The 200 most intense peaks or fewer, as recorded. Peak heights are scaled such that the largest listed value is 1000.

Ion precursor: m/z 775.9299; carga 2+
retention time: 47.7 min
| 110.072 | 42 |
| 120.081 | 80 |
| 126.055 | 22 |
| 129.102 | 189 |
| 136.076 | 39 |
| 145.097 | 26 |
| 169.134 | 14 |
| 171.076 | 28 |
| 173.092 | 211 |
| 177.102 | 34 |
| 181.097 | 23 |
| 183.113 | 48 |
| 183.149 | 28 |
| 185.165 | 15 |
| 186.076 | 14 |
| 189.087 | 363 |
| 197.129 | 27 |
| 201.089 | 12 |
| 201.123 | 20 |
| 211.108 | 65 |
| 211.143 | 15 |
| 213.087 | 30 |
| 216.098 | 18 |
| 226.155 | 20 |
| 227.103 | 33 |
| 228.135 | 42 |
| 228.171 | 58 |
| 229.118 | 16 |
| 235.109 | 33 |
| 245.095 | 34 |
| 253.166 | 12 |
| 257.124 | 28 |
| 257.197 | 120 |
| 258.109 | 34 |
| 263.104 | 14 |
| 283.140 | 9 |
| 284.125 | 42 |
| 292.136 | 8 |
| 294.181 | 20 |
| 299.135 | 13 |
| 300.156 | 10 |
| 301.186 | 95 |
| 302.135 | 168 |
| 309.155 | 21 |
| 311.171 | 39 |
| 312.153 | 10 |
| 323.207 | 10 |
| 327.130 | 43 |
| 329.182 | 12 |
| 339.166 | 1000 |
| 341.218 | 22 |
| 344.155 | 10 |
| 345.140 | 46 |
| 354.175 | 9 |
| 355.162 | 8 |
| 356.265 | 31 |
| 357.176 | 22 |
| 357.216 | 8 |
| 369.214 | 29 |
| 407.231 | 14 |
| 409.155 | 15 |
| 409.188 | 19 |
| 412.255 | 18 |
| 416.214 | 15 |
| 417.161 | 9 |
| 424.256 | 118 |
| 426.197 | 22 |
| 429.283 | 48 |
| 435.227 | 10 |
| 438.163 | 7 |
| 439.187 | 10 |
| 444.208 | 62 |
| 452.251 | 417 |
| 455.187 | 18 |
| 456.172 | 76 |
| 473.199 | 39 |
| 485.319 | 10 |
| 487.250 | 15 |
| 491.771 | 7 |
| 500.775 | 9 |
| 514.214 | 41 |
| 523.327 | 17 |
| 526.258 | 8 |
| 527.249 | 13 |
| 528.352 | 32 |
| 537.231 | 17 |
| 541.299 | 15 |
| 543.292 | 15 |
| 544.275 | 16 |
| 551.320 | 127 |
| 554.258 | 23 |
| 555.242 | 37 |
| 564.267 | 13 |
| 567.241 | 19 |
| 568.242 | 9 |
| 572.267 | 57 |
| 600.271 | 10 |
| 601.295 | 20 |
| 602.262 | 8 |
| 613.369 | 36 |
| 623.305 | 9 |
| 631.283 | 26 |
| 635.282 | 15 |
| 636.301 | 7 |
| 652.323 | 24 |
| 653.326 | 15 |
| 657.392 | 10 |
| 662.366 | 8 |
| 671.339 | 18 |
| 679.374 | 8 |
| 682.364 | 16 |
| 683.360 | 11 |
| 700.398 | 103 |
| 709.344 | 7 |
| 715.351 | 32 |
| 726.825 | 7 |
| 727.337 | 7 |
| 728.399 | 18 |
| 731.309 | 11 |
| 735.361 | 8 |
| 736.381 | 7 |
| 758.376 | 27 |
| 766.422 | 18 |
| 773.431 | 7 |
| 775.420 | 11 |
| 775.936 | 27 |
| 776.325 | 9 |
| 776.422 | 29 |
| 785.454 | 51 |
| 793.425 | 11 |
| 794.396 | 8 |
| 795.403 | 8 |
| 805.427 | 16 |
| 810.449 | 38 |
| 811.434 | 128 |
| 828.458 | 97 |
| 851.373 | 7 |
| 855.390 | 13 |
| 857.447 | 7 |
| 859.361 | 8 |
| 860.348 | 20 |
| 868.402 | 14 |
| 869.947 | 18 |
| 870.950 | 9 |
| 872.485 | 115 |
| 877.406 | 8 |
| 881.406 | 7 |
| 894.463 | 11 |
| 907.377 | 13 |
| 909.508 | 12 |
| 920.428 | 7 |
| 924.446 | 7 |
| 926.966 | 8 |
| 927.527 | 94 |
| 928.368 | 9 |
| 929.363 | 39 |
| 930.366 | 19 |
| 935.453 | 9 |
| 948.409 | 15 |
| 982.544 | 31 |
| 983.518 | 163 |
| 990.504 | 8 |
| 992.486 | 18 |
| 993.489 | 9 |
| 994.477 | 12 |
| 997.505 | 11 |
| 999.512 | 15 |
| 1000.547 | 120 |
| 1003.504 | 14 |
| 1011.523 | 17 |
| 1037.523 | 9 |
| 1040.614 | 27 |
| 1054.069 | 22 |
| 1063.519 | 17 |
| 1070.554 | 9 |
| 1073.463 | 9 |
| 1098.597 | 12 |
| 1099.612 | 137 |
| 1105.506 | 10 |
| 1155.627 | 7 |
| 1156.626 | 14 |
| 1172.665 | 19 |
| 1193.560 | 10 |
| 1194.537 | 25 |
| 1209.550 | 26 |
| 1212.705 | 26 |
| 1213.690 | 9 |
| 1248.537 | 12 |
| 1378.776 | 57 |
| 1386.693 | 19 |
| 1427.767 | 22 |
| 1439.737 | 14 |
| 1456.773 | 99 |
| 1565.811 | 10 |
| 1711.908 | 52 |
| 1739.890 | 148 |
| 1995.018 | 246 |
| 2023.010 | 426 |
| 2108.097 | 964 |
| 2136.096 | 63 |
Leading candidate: [Gln->pyro-Glu]-QVQLVQSGAEVKKPG
Estimated confidence: near certain, 99%
Mods: cyclisation to pyroglutamate on the N-terminus | Chemical formula: C68H115N19O22 | Bonds covered: 11 of 14 | Residues whose order the peaks leave open: Q1-V2, G8-A9, P14-G15
Ions assigned:
| m/z | ion |
|---|---|
| 173.09 | y(2) |
| 183.11 | a(2) |
| 211.11 | b(2) |
| 216.10 | internal SGA |
| 258.11 | internal GAE |
| 300.16 | internal AEV |
| 301.19 | y(3) |
| 311.17 | a(3) |
| 339.17 | b(3) |
| 341.22 | internal VQL |
| 344.16 | internal QSGA |
| 345.14 | internal SGAE |
| 356.27 | internal VKK |
| 357.18 | internal GAEV |
| 357.22 | internal EVK |
| 412.26 | y(4)-NH3 |
| 424.26 | a(4) |
| 429.28 | y(4) |
| 435.23 | b(4)-NH3 |
| 452.25 | b(4) |
| 491.77 | y(10)-H2O(2+) |
| 500.78 | y(10)(2+) |
| 523.33 | a(5) |
| 528.35 | y(5) |
| 541.30 | y(11)-H2O(2+) |
| 551.32 | b(5) |
| 657.39 | y(6) |
| 662.37 | y(13)-NH3(2+) |
| 679.37 | b(6) |
| 775.94 | parent(2+) |
| 785.45 | y(8) |
| 805.43 | b(8)-H2O |
| 872.49 | y(9) |
| 894.46 | b(9) |
| 983.52 | y(10)-NH3 |
| 1000.55 | y(10) |
| 1099.61 | y(11) |
| 1212.71 | y(12) |
| 1378.78 | b(13) |

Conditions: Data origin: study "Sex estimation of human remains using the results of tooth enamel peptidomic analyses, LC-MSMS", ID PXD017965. This sample is of Homo sapiens origin. The sample: material: tooth enamel (archaeological remains). Protease digestion: not performed. The data come from Q Exactive.